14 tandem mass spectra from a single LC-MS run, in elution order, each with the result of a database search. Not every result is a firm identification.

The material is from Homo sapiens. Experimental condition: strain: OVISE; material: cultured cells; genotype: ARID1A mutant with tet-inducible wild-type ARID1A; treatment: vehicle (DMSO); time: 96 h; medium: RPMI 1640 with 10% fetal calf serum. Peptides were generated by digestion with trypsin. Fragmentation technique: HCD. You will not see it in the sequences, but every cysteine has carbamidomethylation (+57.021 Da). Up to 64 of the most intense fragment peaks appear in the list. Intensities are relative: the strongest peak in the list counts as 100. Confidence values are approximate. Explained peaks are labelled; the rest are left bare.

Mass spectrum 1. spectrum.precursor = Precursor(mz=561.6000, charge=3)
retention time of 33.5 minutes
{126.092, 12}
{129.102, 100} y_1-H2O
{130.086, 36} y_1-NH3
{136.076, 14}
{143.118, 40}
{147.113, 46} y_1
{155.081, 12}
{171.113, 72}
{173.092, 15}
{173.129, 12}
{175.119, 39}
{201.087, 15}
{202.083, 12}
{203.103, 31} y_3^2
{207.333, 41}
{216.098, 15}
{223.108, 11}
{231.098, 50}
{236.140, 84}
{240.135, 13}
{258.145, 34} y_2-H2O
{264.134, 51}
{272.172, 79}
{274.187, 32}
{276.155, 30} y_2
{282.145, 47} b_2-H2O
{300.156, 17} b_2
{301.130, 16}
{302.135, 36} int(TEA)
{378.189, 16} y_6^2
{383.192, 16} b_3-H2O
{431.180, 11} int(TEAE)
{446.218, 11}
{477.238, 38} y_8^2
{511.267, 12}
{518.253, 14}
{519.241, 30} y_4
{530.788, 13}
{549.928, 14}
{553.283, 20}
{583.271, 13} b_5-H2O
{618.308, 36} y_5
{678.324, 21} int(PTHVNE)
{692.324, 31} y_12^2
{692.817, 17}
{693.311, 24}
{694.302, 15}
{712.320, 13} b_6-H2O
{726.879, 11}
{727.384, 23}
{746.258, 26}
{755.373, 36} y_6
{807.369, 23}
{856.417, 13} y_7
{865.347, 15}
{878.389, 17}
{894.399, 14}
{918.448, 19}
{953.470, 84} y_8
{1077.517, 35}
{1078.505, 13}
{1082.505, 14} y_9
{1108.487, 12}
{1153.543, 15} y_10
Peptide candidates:
1) [+42.0106]-EKTEAEPTHVNEEK 99%

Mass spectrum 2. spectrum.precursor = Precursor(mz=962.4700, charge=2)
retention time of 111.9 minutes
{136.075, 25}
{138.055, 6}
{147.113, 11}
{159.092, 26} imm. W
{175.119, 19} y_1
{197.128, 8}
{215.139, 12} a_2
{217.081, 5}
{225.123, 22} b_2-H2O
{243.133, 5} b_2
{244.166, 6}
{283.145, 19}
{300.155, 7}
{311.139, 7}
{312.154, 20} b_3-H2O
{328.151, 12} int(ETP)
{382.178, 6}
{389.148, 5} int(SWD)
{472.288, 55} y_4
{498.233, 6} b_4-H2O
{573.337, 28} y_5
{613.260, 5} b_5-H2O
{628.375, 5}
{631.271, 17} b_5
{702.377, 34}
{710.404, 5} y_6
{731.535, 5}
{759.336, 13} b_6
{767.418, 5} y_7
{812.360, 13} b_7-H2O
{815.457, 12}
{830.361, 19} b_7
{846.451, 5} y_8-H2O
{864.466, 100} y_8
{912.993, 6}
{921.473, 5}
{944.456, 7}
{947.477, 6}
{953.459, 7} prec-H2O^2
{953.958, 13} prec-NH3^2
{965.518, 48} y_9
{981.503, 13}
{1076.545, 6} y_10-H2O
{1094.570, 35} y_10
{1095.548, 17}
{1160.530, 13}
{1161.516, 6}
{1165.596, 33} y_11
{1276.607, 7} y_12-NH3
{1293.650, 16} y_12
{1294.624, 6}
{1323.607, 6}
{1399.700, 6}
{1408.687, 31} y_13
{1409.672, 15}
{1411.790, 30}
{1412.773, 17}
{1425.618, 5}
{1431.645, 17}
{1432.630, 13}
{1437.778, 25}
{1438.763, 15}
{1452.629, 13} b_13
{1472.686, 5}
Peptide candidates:
1) [+42.0106]-LSSWDQAETPGHTPSLR 99%

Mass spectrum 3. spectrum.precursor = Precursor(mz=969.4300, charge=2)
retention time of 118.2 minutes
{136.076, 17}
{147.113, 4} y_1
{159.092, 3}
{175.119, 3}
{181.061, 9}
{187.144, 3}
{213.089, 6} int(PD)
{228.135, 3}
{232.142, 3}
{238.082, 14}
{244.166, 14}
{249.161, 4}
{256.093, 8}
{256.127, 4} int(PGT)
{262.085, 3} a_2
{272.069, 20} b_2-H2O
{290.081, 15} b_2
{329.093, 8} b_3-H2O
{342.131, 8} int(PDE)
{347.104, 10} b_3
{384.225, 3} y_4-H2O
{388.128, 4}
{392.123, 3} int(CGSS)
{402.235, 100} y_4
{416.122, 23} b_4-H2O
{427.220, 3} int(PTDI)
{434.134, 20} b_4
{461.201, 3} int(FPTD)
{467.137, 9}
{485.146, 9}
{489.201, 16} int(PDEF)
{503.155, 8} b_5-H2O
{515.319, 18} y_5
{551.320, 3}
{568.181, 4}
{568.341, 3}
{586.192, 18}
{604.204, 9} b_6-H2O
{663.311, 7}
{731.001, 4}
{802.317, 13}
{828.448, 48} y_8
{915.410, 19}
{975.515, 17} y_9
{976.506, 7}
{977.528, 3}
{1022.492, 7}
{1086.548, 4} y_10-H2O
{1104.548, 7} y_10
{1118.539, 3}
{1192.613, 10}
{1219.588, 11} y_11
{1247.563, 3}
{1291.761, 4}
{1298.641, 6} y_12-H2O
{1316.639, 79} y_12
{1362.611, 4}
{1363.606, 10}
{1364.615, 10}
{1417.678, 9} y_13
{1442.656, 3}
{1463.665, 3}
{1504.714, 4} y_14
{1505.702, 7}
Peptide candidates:
1) [+42.0106]-SCGSSTPDEFPTDIPGTK 99%

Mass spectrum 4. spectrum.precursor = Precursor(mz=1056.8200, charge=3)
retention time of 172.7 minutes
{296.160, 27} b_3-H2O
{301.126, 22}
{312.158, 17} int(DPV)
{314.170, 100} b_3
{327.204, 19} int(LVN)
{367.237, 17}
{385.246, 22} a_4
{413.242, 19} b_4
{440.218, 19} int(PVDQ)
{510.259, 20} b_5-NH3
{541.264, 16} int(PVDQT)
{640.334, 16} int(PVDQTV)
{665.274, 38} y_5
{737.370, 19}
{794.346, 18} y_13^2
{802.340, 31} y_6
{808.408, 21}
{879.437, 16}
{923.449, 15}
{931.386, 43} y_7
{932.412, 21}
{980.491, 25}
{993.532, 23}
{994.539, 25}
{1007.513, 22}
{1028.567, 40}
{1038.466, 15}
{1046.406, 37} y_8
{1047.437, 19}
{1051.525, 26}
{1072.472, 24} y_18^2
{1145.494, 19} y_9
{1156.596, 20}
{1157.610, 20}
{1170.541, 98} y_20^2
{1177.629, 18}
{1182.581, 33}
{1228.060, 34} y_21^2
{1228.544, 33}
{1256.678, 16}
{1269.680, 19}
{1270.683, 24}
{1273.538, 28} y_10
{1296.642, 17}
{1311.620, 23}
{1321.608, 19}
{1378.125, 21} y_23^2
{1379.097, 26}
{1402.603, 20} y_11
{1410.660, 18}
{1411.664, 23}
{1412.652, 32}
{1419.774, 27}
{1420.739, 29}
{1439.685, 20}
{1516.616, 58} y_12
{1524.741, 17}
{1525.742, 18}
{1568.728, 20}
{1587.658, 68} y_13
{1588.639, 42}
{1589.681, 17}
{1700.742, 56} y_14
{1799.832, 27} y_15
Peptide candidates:
1) EALVNWDPVDQTVLANEQVDEHGCSWR as its M+1 isotope 75%
2) EALVN[+0.9840]WDPVDQTVLANEQVDEHGCSWR 15%
The 1 Da shift has two readings: isotope or deamidation.

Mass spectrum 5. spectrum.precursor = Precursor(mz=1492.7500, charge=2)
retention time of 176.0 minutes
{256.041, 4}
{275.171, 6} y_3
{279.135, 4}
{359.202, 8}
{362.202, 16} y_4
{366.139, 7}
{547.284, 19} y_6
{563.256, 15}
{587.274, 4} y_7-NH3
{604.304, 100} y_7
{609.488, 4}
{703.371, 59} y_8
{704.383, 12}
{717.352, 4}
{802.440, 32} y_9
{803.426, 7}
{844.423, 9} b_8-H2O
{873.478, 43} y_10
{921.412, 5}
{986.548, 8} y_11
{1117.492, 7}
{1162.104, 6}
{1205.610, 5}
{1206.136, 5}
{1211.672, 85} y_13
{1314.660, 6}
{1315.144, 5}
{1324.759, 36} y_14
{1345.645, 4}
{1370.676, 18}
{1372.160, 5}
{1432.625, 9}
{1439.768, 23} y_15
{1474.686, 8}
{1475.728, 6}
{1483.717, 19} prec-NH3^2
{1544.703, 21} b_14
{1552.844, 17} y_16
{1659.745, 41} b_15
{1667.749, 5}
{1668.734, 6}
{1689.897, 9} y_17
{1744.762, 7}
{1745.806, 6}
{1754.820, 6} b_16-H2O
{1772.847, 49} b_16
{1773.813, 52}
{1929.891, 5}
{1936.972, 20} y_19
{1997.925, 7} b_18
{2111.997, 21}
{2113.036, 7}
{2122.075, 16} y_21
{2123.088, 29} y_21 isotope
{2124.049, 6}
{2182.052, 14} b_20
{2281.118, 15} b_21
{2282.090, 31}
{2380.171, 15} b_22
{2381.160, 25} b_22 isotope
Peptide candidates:
1) LQDAFSSIGQSCHLDLPQIAVVGGQSAGK as its M+1 isotope 90%

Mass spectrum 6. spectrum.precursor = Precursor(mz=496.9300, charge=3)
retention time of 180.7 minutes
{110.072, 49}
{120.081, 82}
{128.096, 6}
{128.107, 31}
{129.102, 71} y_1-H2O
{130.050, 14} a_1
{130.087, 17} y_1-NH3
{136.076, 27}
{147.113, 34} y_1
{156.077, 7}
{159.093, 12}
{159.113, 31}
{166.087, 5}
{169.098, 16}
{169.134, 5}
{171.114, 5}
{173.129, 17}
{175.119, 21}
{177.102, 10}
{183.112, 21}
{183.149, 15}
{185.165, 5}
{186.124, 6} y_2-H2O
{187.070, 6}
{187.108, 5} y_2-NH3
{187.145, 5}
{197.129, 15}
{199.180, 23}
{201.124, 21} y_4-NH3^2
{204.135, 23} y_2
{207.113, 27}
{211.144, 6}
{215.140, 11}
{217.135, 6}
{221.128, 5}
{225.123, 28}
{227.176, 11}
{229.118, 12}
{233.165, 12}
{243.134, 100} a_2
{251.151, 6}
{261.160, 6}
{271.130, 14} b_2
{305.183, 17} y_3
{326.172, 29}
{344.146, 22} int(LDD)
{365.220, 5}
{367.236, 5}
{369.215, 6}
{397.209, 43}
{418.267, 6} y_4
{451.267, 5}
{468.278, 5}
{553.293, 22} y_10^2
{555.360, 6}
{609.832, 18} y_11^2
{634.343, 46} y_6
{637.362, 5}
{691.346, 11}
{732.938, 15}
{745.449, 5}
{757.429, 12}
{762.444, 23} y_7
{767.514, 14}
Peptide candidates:
1) [+42.0106]-DLLDDLKSELTGK 99%

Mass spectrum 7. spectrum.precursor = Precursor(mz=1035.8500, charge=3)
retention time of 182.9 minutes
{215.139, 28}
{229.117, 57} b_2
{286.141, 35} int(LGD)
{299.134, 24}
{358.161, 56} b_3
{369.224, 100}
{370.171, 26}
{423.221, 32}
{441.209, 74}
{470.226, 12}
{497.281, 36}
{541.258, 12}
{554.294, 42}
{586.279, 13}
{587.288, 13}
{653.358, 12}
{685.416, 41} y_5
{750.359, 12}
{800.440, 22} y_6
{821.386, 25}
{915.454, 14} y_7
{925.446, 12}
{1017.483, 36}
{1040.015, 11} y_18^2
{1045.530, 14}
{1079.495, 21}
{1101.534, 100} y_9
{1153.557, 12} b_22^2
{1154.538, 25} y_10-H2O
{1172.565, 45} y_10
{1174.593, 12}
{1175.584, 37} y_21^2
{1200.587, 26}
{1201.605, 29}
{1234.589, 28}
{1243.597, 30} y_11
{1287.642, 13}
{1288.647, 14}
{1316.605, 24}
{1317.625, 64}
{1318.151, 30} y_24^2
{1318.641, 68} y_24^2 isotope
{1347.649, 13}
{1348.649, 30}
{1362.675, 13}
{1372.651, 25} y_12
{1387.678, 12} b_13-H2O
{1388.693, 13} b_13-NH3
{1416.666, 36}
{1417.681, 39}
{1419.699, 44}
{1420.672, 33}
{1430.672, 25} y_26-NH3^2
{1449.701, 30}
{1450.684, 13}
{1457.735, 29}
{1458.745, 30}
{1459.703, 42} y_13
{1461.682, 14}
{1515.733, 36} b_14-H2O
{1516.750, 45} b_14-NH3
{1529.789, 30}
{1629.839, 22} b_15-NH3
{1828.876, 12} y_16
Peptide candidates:
1) VEELGDLAQ[+0.9840]AHIQQLSEAAGEDDHFLIR 60%
2) VEELGDLAQAHIQQLSEAAGEDDHFLIR as its M+1 isotope 35%
The 1 Da shift has two readings: isotope or deamidation.

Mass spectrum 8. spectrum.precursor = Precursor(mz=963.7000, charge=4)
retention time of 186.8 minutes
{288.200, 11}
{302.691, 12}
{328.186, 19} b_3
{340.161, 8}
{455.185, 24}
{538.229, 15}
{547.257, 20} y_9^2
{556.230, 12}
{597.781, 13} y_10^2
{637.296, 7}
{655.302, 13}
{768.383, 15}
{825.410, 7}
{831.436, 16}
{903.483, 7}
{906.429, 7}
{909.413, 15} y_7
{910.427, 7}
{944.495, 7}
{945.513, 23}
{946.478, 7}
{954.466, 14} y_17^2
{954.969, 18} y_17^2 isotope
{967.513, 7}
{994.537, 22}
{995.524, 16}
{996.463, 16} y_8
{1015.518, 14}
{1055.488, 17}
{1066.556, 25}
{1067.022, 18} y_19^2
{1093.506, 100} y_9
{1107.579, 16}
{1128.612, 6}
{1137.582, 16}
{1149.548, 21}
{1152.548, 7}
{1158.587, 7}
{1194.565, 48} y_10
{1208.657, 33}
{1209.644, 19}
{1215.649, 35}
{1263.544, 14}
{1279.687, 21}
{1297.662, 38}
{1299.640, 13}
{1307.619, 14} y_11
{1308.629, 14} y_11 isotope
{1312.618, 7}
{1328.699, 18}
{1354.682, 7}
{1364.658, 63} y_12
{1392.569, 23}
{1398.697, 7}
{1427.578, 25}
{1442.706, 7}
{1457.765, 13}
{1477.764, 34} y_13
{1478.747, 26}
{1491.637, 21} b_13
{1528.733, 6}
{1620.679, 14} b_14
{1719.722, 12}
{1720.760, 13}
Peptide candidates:
1) DIVEDEDDDFLKGEVPQN[+0.9840]DTVIGITPSSFDTHFR 75%
2) DIVEDEDDDFLKGEVPQ[+0.9840]NDTVIGITPSSFDTHFR 10%
The peaks do not settle the modification site.

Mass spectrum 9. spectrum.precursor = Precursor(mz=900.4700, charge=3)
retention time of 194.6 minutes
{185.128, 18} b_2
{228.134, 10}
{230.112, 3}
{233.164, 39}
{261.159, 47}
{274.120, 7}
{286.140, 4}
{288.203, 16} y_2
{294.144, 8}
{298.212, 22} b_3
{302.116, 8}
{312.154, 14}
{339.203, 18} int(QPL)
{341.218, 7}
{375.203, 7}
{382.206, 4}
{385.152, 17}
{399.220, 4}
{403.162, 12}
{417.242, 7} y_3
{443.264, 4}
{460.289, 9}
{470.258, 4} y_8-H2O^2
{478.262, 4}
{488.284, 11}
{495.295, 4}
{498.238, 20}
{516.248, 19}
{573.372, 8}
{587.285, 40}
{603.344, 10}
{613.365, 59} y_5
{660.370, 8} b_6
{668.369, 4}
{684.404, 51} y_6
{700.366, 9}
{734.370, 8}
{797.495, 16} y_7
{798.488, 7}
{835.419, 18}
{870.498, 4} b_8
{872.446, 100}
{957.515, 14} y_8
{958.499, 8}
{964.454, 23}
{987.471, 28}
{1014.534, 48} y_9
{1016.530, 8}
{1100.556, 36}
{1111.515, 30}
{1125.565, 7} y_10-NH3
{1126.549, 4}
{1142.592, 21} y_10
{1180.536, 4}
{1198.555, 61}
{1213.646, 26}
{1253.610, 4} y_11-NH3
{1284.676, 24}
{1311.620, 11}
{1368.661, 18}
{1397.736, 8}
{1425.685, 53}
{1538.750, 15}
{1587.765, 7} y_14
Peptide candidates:
1) AILFSQPLQ[+0.9840]ITDTQQGCIAPVELR 55%
2) AILFSQPLQITDTQQGCIAPVELR as its M+1 isotope 40%
3) AILFSQPLQITDTQ[+0.9840]QGCIAPVELR 5%

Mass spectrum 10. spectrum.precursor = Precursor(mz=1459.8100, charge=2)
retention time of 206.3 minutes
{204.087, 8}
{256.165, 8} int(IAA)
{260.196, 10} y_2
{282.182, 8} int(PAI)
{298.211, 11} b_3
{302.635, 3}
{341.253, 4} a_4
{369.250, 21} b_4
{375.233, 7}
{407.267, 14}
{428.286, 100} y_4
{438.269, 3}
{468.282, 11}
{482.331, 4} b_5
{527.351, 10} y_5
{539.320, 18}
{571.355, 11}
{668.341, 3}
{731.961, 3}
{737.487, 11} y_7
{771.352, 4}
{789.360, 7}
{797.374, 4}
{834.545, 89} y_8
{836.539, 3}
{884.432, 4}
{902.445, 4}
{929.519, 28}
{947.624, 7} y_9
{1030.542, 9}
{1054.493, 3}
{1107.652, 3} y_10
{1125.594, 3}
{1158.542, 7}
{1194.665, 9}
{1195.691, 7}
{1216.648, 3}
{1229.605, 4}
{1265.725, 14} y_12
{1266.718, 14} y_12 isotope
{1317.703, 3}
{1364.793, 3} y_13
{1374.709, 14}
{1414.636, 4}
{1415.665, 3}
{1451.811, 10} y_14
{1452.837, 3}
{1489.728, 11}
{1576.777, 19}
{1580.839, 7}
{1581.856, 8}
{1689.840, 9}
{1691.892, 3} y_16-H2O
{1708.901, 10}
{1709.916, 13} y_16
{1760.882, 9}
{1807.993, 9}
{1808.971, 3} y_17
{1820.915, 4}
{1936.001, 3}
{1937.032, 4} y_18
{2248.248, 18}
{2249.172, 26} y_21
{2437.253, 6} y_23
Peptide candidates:
1) LIAALSTPSQQVQ[+0.9840]ESVASCLPPLVPAIK 65%
2) LIAALSTPSQQ[+0.9840]VQESVASCLPPLVPAIK 30%
The peaks do not settle the modification site.

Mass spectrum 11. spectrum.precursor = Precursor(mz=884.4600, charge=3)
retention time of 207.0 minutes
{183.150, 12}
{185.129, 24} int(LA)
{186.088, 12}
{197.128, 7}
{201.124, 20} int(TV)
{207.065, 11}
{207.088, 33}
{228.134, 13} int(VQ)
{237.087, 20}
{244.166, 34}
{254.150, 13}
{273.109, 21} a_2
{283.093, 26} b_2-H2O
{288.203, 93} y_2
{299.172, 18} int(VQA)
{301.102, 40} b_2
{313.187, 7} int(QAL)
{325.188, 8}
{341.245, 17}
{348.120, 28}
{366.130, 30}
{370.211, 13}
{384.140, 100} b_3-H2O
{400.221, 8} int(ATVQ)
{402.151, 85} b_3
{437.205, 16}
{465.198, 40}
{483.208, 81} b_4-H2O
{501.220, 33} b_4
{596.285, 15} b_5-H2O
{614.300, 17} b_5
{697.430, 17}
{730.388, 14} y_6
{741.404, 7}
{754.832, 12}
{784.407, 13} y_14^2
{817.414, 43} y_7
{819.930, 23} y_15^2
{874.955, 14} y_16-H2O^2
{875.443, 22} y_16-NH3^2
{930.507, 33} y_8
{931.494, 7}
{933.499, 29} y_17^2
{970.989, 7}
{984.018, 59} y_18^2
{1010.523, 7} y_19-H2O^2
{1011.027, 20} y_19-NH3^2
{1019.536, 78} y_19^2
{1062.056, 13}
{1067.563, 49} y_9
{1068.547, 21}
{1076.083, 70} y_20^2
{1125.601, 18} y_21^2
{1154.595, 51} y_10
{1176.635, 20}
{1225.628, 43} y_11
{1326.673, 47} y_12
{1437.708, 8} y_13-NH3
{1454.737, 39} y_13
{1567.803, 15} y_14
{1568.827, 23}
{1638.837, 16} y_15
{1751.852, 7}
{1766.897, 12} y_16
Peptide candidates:
1) [+42.0106]-EETVLATVQALQTASHLSQQADLR 99%

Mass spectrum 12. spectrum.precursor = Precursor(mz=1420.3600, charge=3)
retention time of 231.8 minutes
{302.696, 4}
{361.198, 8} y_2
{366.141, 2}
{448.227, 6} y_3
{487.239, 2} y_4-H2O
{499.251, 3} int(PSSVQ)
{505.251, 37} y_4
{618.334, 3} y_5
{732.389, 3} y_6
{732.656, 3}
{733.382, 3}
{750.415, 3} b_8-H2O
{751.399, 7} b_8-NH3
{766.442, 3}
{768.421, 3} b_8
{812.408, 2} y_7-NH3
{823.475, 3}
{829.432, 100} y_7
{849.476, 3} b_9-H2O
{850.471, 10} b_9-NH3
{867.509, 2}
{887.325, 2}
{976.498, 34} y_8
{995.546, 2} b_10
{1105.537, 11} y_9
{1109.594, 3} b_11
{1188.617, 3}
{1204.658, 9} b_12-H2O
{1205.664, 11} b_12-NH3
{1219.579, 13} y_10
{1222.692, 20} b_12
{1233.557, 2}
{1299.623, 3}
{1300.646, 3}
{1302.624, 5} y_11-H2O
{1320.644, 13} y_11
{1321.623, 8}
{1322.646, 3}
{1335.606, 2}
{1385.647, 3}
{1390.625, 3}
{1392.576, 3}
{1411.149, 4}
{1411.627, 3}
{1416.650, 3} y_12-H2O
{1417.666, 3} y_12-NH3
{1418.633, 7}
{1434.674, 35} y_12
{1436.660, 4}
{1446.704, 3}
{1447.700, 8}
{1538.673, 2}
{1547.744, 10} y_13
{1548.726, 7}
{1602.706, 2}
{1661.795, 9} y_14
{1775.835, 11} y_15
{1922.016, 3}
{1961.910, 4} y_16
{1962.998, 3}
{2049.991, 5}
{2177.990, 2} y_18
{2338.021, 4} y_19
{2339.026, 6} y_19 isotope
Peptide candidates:
1) ANTLGPTLVQNLPSSVQTVCESWNNINTNEFPNIGSWR as its M+1 isotope 60%
2) ANTLGPTLVQNLPSSVQ[+0.9840]TVCESWNNINTNEFPNIGSWR 30%
The 1 Da shift has two readings: isotope or deamidation.

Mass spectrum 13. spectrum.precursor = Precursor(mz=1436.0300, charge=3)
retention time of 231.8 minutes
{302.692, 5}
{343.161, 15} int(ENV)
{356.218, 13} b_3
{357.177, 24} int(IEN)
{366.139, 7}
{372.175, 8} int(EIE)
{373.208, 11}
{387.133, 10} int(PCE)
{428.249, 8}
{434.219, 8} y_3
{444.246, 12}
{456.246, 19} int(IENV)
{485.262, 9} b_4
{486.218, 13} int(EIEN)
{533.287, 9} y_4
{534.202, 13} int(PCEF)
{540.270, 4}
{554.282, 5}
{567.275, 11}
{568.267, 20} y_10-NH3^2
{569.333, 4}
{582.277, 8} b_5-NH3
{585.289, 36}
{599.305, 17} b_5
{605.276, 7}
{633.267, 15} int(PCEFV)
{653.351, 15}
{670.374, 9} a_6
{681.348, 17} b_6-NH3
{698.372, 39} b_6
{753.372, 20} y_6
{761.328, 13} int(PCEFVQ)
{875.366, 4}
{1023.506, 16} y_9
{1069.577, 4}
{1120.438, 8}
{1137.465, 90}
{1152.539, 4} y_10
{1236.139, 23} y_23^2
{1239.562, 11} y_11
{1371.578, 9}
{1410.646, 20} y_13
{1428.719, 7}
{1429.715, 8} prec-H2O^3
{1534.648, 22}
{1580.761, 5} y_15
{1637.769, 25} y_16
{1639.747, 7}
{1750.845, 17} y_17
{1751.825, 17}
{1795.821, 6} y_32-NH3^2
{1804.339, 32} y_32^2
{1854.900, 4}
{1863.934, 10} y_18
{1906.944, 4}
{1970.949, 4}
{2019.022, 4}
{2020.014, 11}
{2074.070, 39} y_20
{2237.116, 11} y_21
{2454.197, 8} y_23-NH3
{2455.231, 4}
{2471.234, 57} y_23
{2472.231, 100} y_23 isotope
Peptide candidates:
1) IEIENVPCEFVQNFDPHYPIILGGLGNSEGNVGYVQMR as its M+1 isotope 85%

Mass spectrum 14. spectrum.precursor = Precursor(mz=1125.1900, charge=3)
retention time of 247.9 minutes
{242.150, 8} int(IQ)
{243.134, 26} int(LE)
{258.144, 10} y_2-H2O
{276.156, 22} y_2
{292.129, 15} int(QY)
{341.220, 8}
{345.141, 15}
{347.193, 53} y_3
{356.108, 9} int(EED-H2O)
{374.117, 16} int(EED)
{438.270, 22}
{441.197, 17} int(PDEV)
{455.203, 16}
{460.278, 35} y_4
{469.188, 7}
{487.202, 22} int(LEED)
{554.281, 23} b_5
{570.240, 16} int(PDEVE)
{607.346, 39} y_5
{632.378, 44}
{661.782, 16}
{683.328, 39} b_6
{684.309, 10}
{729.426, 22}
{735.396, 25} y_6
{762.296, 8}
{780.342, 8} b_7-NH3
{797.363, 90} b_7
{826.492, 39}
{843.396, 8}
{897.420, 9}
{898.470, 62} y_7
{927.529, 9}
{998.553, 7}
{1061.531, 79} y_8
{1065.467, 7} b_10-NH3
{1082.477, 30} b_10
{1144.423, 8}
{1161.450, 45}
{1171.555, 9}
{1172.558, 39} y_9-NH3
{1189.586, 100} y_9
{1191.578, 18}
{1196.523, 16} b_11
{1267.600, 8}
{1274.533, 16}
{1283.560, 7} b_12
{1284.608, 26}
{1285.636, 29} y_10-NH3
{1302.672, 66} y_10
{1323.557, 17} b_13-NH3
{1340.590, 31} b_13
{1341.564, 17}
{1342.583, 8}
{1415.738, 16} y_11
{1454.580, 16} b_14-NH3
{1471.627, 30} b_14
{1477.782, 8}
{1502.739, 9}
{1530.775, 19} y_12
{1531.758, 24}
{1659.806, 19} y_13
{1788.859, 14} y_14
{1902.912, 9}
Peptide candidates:
1) LPDEVENPGMNSGMLEEDLIQYYQFLAEK as its M+1 isotope 90%